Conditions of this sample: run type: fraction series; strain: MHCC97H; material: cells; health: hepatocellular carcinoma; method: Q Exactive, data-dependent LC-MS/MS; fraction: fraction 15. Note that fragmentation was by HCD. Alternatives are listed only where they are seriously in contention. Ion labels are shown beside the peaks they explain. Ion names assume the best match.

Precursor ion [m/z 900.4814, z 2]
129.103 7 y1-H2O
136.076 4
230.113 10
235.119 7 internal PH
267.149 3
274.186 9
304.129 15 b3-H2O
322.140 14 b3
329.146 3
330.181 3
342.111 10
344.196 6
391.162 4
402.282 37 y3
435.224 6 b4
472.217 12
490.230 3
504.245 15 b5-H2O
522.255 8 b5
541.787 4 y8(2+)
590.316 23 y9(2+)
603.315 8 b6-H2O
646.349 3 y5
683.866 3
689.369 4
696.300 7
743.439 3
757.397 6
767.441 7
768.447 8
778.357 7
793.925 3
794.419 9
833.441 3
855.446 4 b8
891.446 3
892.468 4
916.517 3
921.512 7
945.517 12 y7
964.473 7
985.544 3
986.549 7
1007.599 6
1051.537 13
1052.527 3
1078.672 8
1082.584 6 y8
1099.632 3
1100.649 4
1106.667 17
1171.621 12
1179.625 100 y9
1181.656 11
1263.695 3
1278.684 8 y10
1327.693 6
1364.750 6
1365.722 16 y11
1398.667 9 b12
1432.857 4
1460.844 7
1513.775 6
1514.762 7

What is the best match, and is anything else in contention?
SSFLSVPHWIEDVRK
Conf.: very likely, 90%